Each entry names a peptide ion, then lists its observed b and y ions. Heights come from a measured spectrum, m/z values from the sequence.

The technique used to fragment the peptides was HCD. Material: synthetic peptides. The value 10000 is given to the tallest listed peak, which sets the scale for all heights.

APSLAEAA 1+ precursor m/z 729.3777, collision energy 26
- 640.330 10000 b7
- 569.293 3401 b6
- 440.250 2100 b5
- 369.213 1200 b4
- 658.341 400 y7
- 256.129 300 b3
- 474.256 300 y5
- 169.097 100 b2

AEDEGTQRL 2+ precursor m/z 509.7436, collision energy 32
- 818.400 10000 y7
- 574.331 6299 y5
- 201.087 3601 b2
- 703.373 3601 y6
- 316.114 1700 b3
- 517.309 1100 y4
- 416.262 1000 y3
- 288.203 700 y2
- 947.443 400 y8
- 132.102 100 y1
- 445.157 100 b4

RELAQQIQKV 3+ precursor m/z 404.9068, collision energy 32
- 470.272 10000 b4
- 399.235 9502 b3
- 598.331 5298 b5
- 286.151 4600 b2
- 246.181 3999 y2
- 726.389 2400 b6
- 374.240 1200 y3
- 615.382 900 y5
- 118.086 600 y1
- 299.669 400 b5²⁺
- 235.640 300 b4²⁺
- 839.473 300 b7

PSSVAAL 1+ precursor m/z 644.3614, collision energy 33
- 272.124 10000 b3
- 371.193 9868 b4
- 442.230 8135 b5
- 185.092 4268 b2
- 513.267 3601 b6
- 132.102 933 y1

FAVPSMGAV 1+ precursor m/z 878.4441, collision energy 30
- 561.270 10000 y6
- 219.113 1400 b2
- 377.185 1000 y4
- 660.339 900 y7
- 761.365 500 b8
- 246.145 400 y3
- 318.181 300 b3
- 464.217 300 y5
- 189.123 200 y2

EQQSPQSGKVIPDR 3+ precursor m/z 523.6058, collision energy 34
- 548.809 10000 y10²⁺
- 387.199 6201 y3
- 592.325 5601 y11²⁺
- 500.283 3301 y4
- 175.119 2800 y1
- 599.351 2400 y5
- 871.500 2300 y8
- 436.253 1100 y8²⁺
- 784.468 1100 y7
- 258.108 900 b2
- 656.354 900 y12²⁺
- 1096.611 700 y10
- 999.558 500 y9
- 727.446 400 y6
- 194.103 200 y3²⁺
- 364.227 200 y6²⁺
- 392.737 200 y7²⁺
- 290.146 100 y2
- 386.167 100 b3

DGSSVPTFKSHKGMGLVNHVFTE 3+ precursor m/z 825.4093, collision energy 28
- 1015.521 10000 y9
- 1015.020 9399 y18²⁺
- 921.962 1801 b18²⁺
- 347.120 1600 b4
- 249.108 1500 y2
- 260.088 1500 b3
- 990.491 1200 b19²⁺
- 396.177 1100 y3
- 636.323 1100 b12²⁺
- 148.060 1000 y1
- 173.056 1000 b2
- 446.188 700 b5
- 1040.026 700 b20²⁺
- 746.347 600 y6
- 1108.070 600 y20²⁺
- 1203.583 600 y11
- 632.304 500 y5
- 1064.554 500 y19²⁺
- 842.435 400 y15²⁺
- 666.342 300 y12²⁺
- 845.415 300 y7
- 864.941 300 b17²⁺
- 966.493 300 y17²⁺
- 495.245 200 y4
- 508.264 200 y9²⁺
- 664.833 200 b13²⁺

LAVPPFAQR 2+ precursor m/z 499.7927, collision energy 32
- 358.198 10000 y6²⁺
- 715.389 7300 y6
- 185.128 3799 b2
- 618.336 3601 y5
- 309.672 1899 y5²⁺
- 521.283 500 y4
- 814.457 500 y7
- 284.197 400 b3
- 175.119 200 y1
- 374.215 200 y3
- 885.494 200 y8

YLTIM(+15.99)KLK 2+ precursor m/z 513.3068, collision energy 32
- 749.459 10000 y6
- 277.155 2976 b2
- 648.411 1904 y5
- 535.327 1786 y4
- 862.543 1428 y7
- 147.113 1310 y1
- 431.775 1310 y7²⁺
- 375.233 1190 y6²⁺
- 378.202 714 b3
- 388.292 595 y3
- 260.197 476 y2
- 766.417 238 b6
- 879.501 238 b7
- 491.286 119 b4

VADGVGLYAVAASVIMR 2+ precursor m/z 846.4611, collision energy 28
- 846.487 10000 y8
- 1250.693 4099 y12
- 1080.587 3799 y10
- 917.524 3101 y9
- 747.418 2100 y7
- 343.161 1100 b4
- 676.381 1100 y6
- 442.230 900 b5
- 612.335 700 b7
- 1193.671 700 y11
- 605.344 600 y5
- 775.398 500 b8
- 286.140 400 b3
- 419.243 400 y3
- 171.113 200 b2
- 175.119 200 y1
- 518.312 200 y4
- 499.251 100 b6

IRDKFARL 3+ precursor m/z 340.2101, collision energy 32
- 359.240 10000 y3
- 506.309 6299 y4
- 513.314 2800 b4
- 385.219 2700 b3
- 453.269 1801 y7²⁺
- 288.203 1500 y2
- 270.192 1200 b2
- 330.695 600 b5²⁺
- 375.219 500 y6²⁺
- 634.404 300 y5
- 253.658 200 y4²⁺
- 317.705 200 y5²⁺
- 749.430 200 y6
- 132.102 100 y1
- 193.113 100 b3²⁺
- 444.264 100 b7²⁺

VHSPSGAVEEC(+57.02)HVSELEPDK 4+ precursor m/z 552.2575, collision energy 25
- 736.322 10000 y12²⁺
- 636.310 7002 b7
- 785.856 3201 y13²⁺
- 359.193 3000 y3
- 671.801 2400 y11²⁺
- 607.280 1801 y10²⁺
- 565.273 1600 b6
- 735.378 1400 b8
- 318.659 1200 b7²⁺
- 601.319 1100 y5
- 817.394 1100 y7
- 524.240 1000 y13³⁺
- 147.113 900 y1
- 237.135 600 b2
- 368.193 600 b8²⁺
- 488.235 600 y4
- 527.264 600 y9²⁺
- 849.886 600 y15²⁺
- 730.362 500 y6
- 262.140 400 y2
- 324.167 400 b3
- 1053.521 400 y9
- 283.140 200 b6²⁺